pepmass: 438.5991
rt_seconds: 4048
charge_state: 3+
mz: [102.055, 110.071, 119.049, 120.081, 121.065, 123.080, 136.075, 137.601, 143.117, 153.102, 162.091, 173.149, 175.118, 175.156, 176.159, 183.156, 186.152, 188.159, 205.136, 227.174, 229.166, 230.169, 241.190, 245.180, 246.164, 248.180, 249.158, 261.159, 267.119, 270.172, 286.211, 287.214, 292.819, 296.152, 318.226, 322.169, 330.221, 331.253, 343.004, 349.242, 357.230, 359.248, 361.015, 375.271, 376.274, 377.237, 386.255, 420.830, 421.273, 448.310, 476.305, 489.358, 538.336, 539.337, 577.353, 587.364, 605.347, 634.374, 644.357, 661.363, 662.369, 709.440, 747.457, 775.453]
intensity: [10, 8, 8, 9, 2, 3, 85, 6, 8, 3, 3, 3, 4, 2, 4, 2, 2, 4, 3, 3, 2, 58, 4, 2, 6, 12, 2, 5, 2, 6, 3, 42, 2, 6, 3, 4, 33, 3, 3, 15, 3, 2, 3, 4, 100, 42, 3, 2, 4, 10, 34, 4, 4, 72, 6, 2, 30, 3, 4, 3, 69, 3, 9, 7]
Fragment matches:
376.274 → y1
539.337 → y2
270.172 → y2^2
709.440 → y4
377.237 → b1
476.305 → b2
605.347 → b3
662.369 → b4
775.453 → b5
359.248 → y1-NH3
644.357 → b4-H2O
349.242 → a1
448.310 → a2
577.353 → a3
634.374 → a4
747.457 → a5
102.055 → Imm-E
120.081 → Imm-F
136.075 → Imm-Y
230.169 → tag ion
Best candidate: (+229.16)-FVEGLYK(+229.16)
Est. probability: 0.99
Modifications: a TMT 6/10/11-plex tag on the N-terminus and a TMT 6/10/11-plex tag on K7
Molecular formula: C58[13C]8H102N10[15N]2O15
Monoisotopic mass: 1312.7797 Da
Cleavages seen: 6 of 6
From protein: Transthyretin (TTR, O46375)
Species: Bos taurus
Precursor neutral mass: 1312.775 Da
Order not fixed by the main ion series: none

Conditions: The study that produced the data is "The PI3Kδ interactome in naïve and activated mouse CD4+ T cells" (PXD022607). The sample material stems from Mus musculus. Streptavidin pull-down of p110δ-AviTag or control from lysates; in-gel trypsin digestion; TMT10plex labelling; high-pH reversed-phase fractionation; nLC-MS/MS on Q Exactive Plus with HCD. Experimental condition: material: CD4+ T cell blasts; extract: streptavidin affinity purification; mixed: p110δ-AviTag vs control pull-down, unstimulated vs TCR-stimulated. The proteins underwent trypsin digestion. MS2 spectra: HCD, acquired on Q Exactive Plus.